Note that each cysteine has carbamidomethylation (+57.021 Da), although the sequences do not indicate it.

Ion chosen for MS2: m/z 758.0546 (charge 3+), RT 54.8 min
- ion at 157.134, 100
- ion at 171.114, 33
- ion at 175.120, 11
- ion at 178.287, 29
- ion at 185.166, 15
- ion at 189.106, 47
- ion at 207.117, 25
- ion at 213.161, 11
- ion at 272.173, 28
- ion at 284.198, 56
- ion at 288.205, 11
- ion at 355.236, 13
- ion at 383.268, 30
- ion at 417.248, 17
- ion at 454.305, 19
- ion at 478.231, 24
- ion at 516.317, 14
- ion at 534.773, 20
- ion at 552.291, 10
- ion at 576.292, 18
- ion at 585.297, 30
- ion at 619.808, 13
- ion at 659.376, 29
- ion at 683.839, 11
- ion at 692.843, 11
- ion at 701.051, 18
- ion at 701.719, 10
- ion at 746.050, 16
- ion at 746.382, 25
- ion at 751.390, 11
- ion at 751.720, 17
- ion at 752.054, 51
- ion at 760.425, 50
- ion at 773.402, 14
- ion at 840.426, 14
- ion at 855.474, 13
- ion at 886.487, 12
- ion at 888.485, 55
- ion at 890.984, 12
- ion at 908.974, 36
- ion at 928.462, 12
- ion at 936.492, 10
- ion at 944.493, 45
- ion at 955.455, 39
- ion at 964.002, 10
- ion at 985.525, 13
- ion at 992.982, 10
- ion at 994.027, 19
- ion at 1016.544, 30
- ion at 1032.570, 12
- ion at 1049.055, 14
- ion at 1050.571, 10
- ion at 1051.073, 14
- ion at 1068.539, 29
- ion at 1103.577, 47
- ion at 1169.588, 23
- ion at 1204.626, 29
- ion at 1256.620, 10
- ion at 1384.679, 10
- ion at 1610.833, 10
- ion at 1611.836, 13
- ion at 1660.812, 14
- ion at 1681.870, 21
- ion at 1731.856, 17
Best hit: AGREPSLEDLTSQQTE(me)VELR [90%]
Share of listed intensity explained: 44%
Protein match: Transcription-repair-coupling factor (mfd, P30958)
Taxon: Escherichia coli
Neutral mass: 2271.142 Da
Residues the ladder does not order: A1-E8
Annotation:
| m/z | ion |
|---|---|
| 888.485 | y7 |
| 752.054 | prec-H2O+++ |
| 760.425 | y6 |
| 1103.577 | y9 |
| 955.455 | b9 |
| 585.297 | b11++ |
| 1016.544 | y8 |
| 659.376 | y5 |
| 1204.626 | y10 |
| 1068.539 | b10 |
| 478.231 | b9++ |
| 1169.588 | b11 |
| 534.773 | b10++ |
| 576.292 | b11-H2O++ |
| 417.248 | y3 |
| 840.426 | b8 |
| 516.317 | y4 |
| 619.808 | b12-H2O++ |
| 928.462 | b17++ |
| 683.839 | b13-H2O++ |
| 288.205 | y2 |
| 692.843 | b13++ |
| 175.120 | y1 |
| 1384.679 | b13 |
| 1256.620 | b12 |
| 992.982 | b18++ |
| 552.291 | y9++ |

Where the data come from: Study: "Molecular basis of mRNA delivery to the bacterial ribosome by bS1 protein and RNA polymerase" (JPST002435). Organism of origin: Escherichia coli. Recorded for this sample: fraction: peptide SEC fraction 8. Proteolytic enzyme: trypsin. Acquired on Orbitrap Fusion Lumos with HCD.